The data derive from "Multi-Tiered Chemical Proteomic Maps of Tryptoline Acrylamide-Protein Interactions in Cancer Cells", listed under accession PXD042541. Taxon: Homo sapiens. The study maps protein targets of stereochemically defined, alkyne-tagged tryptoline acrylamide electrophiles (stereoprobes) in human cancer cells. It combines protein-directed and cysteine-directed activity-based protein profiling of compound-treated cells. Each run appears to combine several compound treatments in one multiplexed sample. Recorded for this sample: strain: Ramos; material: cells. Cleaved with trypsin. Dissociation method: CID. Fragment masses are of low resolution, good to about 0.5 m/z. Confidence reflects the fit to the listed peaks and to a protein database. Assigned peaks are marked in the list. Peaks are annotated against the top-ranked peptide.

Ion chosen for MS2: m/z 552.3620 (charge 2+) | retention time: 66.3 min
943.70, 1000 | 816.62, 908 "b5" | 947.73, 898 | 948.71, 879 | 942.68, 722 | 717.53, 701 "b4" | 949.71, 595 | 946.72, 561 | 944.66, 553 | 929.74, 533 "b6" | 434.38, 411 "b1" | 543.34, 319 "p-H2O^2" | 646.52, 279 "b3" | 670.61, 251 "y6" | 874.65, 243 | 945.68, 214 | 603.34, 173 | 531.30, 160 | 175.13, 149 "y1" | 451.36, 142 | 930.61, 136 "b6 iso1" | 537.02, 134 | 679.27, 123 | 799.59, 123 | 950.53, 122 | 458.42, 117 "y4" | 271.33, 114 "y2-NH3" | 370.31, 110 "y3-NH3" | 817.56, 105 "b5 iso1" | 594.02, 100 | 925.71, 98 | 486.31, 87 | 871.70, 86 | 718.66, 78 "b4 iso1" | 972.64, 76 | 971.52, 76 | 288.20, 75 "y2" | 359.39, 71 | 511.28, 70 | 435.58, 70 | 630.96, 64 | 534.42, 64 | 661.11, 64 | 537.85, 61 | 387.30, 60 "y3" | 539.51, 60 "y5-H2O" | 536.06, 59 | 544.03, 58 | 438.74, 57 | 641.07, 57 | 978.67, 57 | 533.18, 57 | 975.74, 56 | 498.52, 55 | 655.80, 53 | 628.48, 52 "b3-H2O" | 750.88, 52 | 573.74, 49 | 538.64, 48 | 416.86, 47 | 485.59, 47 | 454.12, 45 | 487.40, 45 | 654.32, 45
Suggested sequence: (tmtpro)-ELVAVLR
Assignment confidence: 90%
Elemental formula: C44[13C]7H91N11[15N]2O13; Calculated mass: 1102.7035 Da; Error: +5.4 ppm; Intensity explained: 34%; Cleavages seen: 5 of 6; Protein: Polyamine-modulated factor 1 (PMF1, Q6P1K2); Location: 196-202; Taxon: Homo sapiens; Order not shown by the fragments: L2-V3